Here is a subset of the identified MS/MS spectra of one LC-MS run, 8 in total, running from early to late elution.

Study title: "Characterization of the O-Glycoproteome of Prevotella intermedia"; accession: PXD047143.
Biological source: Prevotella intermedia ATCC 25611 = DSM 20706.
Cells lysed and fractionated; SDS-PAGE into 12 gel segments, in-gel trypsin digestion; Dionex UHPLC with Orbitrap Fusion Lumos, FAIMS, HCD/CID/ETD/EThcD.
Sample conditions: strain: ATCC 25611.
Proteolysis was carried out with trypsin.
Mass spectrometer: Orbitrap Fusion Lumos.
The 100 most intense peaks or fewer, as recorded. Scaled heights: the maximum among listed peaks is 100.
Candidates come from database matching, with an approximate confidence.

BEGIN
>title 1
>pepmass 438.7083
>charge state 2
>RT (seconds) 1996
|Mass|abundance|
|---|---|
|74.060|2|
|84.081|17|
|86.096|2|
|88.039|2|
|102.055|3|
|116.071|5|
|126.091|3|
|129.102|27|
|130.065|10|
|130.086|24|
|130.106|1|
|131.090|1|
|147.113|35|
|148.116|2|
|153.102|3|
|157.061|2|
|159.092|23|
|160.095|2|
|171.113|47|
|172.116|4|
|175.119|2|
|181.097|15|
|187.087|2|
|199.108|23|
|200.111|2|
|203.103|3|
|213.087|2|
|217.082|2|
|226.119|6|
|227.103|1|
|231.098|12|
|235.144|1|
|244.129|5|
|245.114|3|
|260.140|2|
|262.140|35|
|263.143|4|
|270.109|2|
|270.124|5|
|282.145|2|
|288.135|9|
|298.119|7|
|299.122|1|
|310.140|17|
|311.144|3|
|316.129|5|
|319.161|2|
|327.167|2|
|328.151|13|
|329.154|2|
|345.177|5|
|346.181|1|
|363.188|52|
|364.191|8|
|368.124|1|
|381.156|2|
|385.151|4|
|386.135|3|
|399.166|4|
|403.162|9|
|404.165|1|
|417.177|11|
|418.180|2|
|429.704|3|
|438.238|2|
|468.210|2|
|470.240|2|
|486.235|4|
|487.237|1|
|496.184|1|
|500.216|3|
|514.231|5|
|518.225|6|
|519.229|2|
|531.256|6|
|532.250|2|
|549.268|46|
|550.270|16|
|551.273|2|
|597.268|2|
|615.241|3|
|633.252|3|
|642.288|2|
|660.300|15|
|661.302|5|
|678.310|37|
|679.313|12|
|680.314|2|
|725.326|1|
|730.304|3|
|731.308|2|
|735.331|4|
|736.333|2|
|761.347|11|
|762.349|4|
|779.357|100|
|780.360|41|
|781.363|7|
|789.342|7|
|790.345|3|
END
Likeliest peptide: PTEWTDK
ID confidence: 99%
Explained intensity: 90%
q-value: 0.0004
Termini: one end was not made by the enzyme
Order not fixed by the main ion series: none
What each peak is: y6 at 779.357; y3 at 363.188; a2 at 171.113; y4 at 549.268; y6 isotope at 780.360; y5 at 678.310; y2 at 262.140; y1 at 147.113; y1-H2O at 129.102; y1-NH3 at 130.086; b2 at 199.108; W immonium at 159.092; K-NH3 immonium at 84.081; b3-H2O at 310.140; y4 isotope at 550.270; y5-H2O at 660.300; b2-H2O at 181.097; b3 at 328.151; internal-TE at 231.098; y5 isotope at 679.313; y6-H2O at 761.347; internal-TEW at 417.177; internal-WT at 288.135; internal-WTD at 403.162; y3 isotope at 364.191; internal-EW-H2O at 298.119; y6 2nd isotope at 781.363; y4-H2O at 531.256; internal-TEWT at 518.225; y5-H2O isotope at 661.302; y3-H2O at 345.177; y2-H2O at 244.129; internal-EW at 316.129; internal-WT-H2O at 270.124; b4 at 514.231; internal-TEW-H2O at 399.166; a4 at 486.235; y6-H2O isotope at 762.349; y2 isotope at 263.143; a2 isotope at 172.116; internal-WTD-H2O at 385.151; internal-TE-CO at 203.103; b6 at 730.304; precursor-H2O++ at 429.704; E immonium at 102.055; y2-NH3 at 245.114; b3-H2O isotope at 311.144; y1 isotope at 148.116; W immonium isotope at 160.095; y4 2nd isotope at 551.273; internal-WT-CO at 260.140; internal-TE-H2O at 213.087; T immonium at 74.060; internal-TEW isotope at 418.180; internal-TD at 217.082; y5 2nd isotope at 680.314; b3 isotope at 329.154; b5-H2O at 597.268; b2 isotope at 200.111; D immonium at 88.039; internal-TEWT isotope at 519.229; b6 isotope at 731.308; internal-WTD isotope at 404.165; internal-EW-H2O isotope at 299.122; y1-NH3 isotope at 131.090; y1-H2O isotope at 130.106; y3-H2O isotope at 346.181; a4 isotope at 487.237

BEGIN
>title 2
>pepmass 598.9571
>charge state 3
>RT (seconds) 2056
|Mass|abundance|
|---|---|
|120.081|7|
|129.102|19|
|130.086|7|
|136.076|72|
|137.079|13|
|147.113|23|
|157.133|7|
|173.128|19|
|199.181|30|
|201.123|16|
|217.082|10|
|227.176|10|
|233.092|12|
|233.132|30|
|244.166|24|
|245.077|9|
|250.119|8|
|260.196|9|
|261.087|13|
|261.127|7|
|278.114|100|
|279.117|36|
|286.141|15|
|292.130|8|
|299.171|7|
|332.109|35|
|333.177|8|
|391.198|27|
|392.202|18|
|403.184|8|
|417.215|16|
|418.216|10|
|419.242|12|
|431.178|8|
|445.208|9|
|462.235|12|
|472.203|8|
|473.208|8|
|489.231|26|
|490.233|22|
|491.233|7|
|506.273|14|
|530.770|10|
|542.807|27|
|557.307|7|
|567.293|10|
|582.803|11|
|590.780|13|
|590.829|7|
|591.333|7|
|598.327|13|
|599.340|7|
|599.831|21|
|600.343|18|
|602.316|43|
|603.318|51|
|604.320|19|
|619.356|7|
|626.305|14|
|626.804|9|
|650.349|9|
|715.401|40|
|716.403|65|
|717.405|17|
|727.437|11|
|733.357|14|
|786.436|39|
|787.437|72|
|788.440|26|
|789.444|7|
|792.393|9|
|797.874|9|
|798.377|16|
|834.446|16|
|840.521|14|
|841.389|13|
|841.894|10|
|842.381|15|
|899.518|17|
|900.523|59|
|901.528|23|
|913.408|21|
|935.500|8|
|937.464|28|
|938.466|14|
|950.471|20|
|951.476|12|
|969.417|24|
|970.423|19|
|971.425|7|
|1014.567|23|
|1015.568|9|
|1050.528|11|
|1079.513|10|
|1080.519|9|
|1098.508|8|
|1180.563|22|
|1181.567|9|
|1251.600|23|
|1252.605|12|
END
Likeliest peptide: ISEDVATEYHFENIK
ID confidence: 99%
Explained intensity: 22%
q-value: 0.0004
Termini: one end was not made by the enzyme
Order not fixed by the main ion series: D4-V5, Y9-H10, F11-N13
What each peak is: Y immonium at 136.076; y1 at 147.113; y10 at 1251.600; y9 at 1180.563; y7 at 950.471; a2 at 173.128; y1-H2O at 129.102; y13++ isotope at 798.377; b2 at 201.123; y12++ at 733.357; y10++ at 626.305; y14++ at 841.389; y9++ at 590.780; Y immonium isotope at 137.079; y10 isotope at 1252.605; y7 isotope at 951.476; y14++ isotope at 841.894; y8 at 1079.513; y5 at 650.349; y10++ isotope at 626.804; y13++ at 797.874; y9 isotope at 1181.567; y2 at 260.196; y8 isotope at 1080.519; y1-NH3 at 130.086; F immonium at 120.081

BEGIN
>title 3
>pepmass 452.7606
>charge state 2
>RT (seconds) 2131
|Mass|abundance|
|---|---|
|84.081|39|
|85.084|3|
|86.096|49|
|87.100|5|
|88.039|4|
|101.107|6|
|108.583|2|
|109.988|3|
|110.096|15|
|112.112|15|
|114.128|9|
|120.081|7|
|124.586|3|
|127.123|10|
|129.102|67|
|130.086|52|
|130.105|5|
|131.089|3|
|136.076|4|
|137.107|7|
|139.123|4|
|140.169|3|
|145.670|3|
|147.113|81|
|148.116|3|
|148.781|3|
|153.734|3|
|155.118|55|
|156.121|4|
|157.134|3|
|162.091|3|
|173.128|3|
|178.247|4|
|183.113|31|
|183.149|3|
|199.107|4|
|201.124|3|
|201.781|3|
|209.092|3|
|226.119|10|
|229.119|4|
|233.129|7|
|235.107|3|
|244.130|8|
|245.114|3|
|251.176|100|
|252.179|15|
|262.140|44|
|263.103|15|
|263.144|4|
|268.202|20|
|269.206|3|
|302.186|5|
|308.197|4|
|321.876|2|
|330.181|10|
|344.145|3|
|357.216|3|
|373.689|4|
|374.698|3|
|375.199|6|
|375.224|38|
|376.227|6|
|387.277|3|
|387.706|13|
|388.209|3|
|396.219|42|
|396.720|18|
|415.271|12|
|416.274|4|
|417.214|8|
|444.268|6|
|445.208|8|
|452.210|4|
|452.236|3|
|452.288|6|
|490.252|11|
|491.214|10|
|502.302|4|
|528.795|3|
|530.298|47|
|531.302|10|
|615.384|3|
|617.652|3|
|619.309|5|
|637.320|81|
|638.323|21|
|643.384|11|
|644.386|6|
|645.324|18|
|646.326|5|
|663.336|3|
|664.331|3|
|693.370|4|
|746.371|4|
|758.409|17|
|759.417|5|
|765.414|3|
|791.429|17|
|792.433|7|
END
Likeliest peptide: (+26)-IKFDLDK
ID confidence: 90%
Explained intensity: 68%
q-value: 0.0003
Order not fixed by the main ion series: none
What each peak is: b2-NH3 at 251.176; y5 at 637.320; y1 at 147.113; y1-H2O at 129.102; y1-NH3 at 130.086; L/I immonium at 86.096; b4 at 530.298; y2 at 262.140; K-NH3 immonium at 84.081; y3 at 375.224; y5 isotope at 638.323; b2 at 268.202; b6 at 758.409; b2-NH3 isotope at 252.179; a1 at 112.112; internal-FD at 263.103; b3 at 415.271; y4 at 490.252; b5 at 643.384; internal-FDLD at 491.214; b4 isotope at 531.302; y2-H2O at 244.130; F immonium at 120.081; K immonium at 101.107; y3 isotope at 376.227; b5 isotope at 644.386; y1-H2O isotope at 130.105; b6 isotope at 759.417; y5-H2O at 619.309; L/I immonium isotope at 87.100; internal-DL at 229.119; y2 isotope at 263.144; D immonium at 88.039; a4 at 502.302; b3 isotope at 416.274; internal-FD-CO at 235.107; internal-DL-CO at 201.124; y1 isotope at 148.116; a5 at 615.384; y3-H2O at 357.216; y6 at 765.414; b2 isotope at 269.206; y6-NH3++ at 374.698; y1-NH3 isotope at 131.089; a3 at 387.277; internal-DLD at 344.145; y2-NH3 at 245.114; K-NH3 immonium isotope at 85.084

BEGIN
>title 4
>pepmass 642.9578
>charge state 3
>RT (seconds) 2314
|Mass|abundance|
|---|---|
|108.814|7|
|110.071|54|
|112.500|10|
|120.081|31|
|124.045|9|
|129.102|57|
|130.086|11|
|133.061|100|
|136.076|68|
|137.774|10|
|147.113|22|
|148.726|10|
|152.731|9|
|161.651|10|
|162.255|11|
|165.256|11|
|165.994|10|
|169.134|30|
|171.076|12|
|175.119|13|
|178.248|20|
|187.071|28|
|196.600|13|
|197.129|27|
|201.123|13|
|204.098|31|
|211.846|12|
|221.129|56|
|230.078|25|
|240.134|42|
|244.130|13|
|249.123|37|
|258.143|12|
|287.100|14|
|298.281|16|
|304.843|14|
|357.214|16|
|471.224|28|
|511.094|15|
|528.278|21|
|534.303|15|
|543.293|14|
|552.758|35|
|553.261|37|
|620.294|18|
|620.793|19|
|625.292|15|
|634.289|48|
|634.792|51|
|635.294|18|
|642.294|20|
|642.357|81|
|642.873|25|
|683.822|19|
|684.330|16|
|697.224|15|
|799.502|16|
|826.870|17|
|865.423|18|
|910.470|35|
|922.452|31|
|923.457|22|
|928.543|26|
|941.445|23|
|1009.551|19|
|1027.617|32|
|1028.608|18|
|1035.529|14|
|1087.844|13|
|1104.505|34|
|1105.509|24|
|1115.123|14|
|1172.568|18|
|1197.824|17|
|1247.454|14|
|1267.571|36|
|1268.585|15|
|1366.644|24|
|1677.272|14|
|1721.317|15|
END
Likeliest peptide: IHQHFFMYYVNDGAAN
ID confidence: 90%
Explained intensity: 40%
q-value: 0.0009
Termini: one end was not made by the enzyme
Order not fixed by the main ion series: I1-M7, N11-G13
What each peak is: y1 at 133.061; Y immonium at 136.076; H immonium at 110.071; b9++ isotope at 634.792; b9++ at 634.289; b8++ isotope at 553.261; b9 at 1267.571; b8++ at 552.758; b8 at 1104.505; y2 at 204.098; F immonium at 120.081; y2-NH3 at 187.071; b7++ at 471.224; b10 at 1366.644; b8 isotope at 1105.509; b7 at 941.445; b10++ at 683.822; b9++ 2nd isotope at 635.294; b13++ at 826.870; b10++ isotope at 684.330; b9 isotope at 1268.585; internal-NDG at 287.100

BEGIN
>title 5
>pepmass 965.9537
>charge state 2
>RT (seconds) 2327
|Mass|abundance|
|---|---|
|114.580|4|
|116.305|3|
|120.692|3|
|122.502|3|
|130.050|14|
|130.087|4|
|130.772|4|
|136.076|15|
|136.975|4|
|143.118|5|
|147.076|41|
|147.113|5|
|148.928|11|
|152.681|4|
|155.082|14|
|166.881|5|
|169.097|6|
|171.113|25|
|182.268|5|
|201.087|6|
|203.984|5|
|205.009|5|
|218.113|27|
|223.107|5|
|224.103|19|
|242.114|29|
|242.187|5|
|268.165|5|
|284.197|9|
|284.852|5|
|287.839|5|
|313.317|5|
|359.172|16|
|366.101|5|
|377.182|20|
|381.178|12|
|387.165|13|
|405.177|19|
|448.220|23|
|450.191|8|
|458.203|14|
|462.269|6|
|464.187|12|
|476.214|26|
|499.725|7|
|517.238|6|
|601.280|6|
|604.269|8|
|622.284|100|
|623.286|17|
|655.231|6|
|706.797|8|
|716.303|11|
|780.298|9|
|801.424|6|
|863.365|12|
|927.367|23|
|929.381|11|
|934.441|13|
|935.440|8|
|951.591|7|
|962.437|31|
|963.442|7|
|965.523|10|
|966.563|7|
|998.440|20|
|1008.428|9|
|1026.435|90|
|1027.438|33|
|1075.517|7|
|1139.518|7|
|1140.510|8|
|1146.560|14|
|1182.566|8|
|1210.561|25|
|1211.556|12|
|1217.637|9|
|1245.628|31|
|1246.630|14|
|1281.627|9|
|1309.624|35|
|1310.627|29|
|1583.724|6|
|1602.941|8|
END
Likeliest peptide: VALPPGEHM(ox)DFVPGSYAQ
ID confidence: 90%
Explained intensity: 48%
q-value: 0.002
Termini: one end was not made by the enzyme
Order not fixed by the main ion series: V1-A2, P4-H8, M9-F11, P13-S15
What each peak is: y6 at 622.284; y1 at 147.076; b12 at 1309.624; b12-CH4SO at 1245.628; internal-PGS at 242.114; b12 isotope at 1310.627; y2 at 218.113; internal-PGSYA at 476.214; b2 at 171.113; b11 at 1210.561; internal-PGS-H2O at 224.103; internal-PGSY at 405.177; y6 isotope at 623.286; Y immonium at 136.076; y1-NH3 at 130.050; b11-CH4SO at 1146.560; b12-CH4SO isotope at 1246.630; b11 isotope at 1211.556; y3 at 381.178; a12 at 1281.627; b3 at 284.197; a11 at 1182.566; y6-H2O at 604.269; b8 at 801.424; y2-NH3 at 201.087; a2 at 143.118

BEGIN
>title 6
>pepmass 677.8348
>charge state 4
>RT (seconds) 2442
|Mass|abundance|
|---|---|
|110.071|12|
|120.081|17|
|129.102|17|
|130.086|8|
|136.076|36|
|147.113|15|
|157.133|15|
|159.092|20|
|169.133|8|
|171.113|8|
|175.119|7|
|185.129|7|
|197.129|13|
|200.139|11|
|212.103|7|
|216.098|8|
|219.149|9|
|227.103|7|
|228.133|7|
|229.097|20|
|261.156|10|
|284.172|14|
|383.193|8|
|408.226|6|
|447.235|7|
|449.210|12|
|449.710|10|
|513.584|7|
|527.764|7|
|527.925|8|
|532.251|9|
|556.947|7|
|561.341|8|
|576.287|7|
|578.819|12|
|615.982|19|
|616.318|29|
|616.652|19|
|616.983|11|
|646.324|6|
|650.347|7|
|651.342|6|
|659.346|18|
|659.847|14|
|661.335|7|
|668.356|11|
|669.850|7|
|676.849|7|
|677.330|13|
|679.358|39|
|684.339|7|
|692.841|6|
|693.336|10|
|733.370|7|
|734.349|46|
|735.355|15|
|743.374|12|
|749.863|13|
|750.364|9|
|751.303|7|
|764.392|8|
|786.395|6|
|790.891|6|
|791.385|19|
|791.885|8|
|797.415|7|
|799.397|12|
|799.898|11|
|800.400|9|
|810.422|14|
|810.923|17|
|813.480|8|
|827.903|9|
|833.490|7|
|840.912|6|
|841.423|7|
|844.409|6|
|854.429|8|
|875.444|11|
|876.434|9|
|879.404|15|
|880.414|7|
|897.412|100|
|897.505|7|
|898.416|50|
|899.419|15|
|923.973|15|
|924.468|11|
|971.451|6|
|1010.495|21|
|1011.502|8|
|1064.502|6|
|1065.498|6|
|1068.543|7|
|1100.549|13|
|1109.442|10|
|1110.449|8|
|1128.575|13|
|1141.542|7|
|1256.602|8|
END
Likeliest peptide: VPTDLDYLHITTNNTIYGTEYHK
ID confidence: 90%
Explained intensity: 40%
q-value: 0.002
Termini: one end was not made by the enzyme
Order not fixed by the main ion series: V1-P2, T3-H9, I10-N14, G18-E20
What each peak is: y7 at 897.412; y7 isotope at 898.416; y6 at 734.349; Y immonium at 136.076; y8 at 1010.495; y1-H2O at 129.102; y1 at 147.113; y7 2nd isotope at 899.419; y6 isotope at 735.355; y7-H2O at 879.404; y2 at 284.172; b2 at 197.129; y7++ at 449.210; b14++ at 799.397; H immonium at 110.071; b14++ isotope at 799.898; y7++ isotope at 449.710; b14++ 2nd isotope at 800.400; y14++ at 827.903; a2 at 169.133; y21++ at 1256.602; y8 isotope at 1011.502; y1-NH3 at 130.086; b13-H2O++ at 733.370; y3 at 447.235; y7-H2O isotope at 880.414; b9++ at 527.764; b14-NH3++ at 790.891; b15-H2O++ at 840.912

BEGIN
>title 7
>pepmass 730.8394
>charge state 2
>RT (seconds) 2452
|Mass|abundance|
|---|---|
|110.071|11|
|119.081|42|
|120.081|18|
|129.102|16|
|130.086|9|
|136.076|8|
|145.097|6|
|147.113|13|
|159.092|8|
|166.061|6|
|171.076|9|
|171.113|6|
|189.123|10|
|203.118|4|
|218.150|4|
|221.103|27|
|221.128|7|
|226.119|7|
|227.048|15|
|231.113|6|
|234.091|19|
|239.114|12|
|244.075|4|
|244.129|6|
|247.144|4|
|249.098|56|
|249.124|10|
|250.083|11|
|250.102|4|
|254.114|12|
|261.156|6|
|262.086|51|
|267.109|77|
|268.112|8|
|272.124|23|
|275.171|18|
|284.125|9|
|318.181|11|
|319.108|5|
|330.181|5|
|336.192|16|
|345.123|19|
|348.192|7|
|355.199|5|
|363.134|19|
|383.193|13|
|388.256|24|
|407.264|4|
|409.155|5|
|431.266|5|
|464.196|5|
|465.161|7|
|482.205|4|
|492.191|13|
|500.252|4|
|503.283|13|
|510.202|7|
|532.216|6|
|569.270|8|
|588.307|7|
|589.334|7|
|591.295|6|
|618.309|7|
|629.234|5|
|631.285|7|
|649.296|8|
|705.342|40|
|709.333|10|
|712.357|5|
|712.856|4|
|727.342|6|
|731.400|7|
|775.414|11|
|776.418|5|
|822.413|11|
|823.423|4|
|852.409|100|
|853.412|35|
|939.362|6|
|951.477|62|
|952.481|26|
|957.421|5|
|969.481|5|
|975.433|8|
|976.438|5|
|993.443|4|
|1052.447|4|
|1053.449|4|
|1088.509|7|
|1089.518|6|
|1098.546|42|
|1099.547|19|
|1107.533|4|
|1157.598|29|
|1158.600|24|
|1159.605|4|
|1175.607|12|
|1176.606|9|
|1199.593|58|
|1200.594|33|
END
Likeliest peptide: TC(cam)TFVFSDDLGAK
ID confidence: 99%
Explained intensity: 52%
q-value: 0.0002
Termini: one end was not made by the enzyme
Order not fixed by the main ion series: T1-C2
What each peak is: y8 at 852.409; y9 at 951.477; y11 at 1199.593; b2 at 262.086; y10 at 1098.546; y7 at 705.342; y8 isotope at 853.412; y11 isotope at 1200.594; y9 isotope at 952.481; y4 at 388.256; b3-H2O at 345.123; y10 isotope at 1099.547; b3 at 363.134; a2 at 234.091; F immonium at 120.081; y3 at 275.171; y1-H2O at 129.102; y1 at 147.113; y5 at 503.283; b4-H2O at 492.191; internal-TF at 249.124; y1-NH3 at 130.086; y6 at 618.309; b4 at 510.202; internal-FSDD at 465.161; internal-TF-CO at 221.128; internal-TFV at 348.192; y11-H2O++ at 591.295; internal-LG at 171.113; internal-TF-H2O at 231.113; internal-TFV-H2O at 330.181; internal-C(cam)TF at 409.155; a4 at 482.205; b2-H2O at 244.075; y2 at 218.150; internal-FV at 247.144

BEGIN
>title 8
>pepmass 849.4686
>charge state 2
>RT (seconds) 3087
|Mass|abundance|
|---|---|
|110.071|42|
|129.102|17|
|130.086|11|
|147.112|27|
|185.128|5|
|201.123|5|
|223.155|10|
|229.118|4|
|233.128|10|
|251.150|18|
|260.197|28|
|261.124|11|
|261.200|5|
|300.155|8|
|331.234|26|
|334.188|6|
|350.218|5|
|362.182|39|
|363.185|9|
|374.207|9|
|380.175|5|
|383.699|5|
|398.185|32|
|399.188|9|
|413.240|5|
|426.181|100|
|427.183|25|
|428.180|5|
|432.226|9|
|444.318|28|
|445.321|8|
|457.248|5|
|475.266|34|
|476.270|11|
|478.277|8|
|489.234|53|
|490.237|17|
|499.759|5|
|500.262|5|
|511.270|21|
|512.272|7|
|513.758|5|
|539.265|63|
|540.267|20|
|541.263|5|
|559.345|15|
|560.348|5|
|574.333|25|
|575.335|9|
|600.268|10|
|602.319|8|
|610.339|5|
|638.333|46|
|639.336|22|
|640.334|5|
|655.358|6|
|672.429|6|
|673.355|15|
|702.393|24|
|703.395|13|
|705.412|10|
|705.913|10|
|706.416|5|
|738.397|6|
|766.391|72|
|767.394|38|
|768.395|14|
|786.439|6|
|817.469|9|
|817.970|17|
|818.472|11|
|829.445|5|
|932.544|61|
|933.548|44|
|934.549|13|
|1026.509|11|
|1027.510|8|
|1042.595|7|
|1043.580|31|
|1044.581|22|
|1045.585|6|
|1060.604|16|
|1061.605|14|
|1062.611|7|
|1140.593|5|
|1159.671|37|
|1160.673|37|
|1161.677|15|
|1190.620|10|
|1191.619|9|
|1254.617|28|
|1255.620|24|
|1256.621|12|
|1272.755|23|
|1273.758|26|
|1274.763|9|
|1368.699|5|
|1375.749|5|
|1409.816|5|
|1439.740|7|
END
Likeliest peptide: (fo)-M(ox)IHLVQPYIDIALK
ID confidence: 85%
Lower-ranked matches: other, probability 15%
Explained intensity: 94%
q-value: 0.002
Order not fixed by the main ion series: M1-I2
What each peak is: b3 at 426.181; b6 at 766.391; b4 at 539.265; y8 at 932.544; internal-PYID at 489.234; b5 at 638.333; y8 isotope at 933.548; H immonium at 110.071; b3-CH4SO at 362.182; b6 isotope at 767.394; y10 isotope at 1160.673; y10 at 1159.671; b4-CH4SO at 475.266; a3 at 398.185; y9-NH3 at 1043.580; y2 at 260.197; y4 at 444.318; b10 at 1254.617; y1 at 147.112; y3 at 331.234; y11 isotope at 1273.758; b5-CH4SO at 574.333; b3 isotope at 427.183; b10 isotope at 1255.620; b6-CH4SO at 702.393; y11 at 1272.755; y9-NH3 isotope at 1044.581; b5 isotope at 639.336; a4 at 511.270; b4 isotope at 540.267; internal-IH at 251.150; internal-PYID isotope at 490.237; precursor-CH4SO++ isotope at 817.970; y1-H2O at 129.102; y9 at 1060.604; y10 2nd isotope at 1161.677; internal-PYIDIA at 673.355; y5 at 559.345; y9 isotope at 1061.605; b6 2nd isotope at 768.395; b6-CH4SO isotope at 703.395; y8 2nd isotope at 934.549; b10 2nd isotope at 1256.621; precursor-CH4SO++ 2nd isotope at 818.472; a2 at 261.124; b8 at 1026.509; b4-CH4SO isotope at 476.270; y1-NH3 at 130.086; y12++ isotope at 705.913; y12++ at 705.412; b10-CH4SO at 1190.620; internal-IH-CO at 223.155; b7++ at 432.226; b3-CH4SO isotope at 363.185; internal-PYI at 374.207; precursor-CH4SO++ at 817.469; b5-CH4SO isotope at 575.335; b10-CH4SO isotope at 1191.619; a3 isotope at 399.188; y11 2nd isotope at 1274.763; b8 isotope at 1027.510; internal-PYIDI at 602.319; internal-HLVQ at 478.277; y4 isotope at 445.321; internal-DIA at 300.155; y9-H2O at 1042.595; y9 2nd isotope at 1062.611; a4 isotope at 512.272; a6 at 738.397; y6 at 672.429; y9-NH3 2nd isotope at 1045.585; b5 2nd isotope at 640.334; a5 at 610.339; y12++ 2nd isotope at 706.416; y5 isotope at 560.348; b8++ at 513.758; internal-IDIA at 413.240; internal-IA at 185.128; internal-HLV at 350.218; internal-ID-CO at 201.123; y2 isotope at 261.200; y12 at 1409.816; internal-ID at 229.118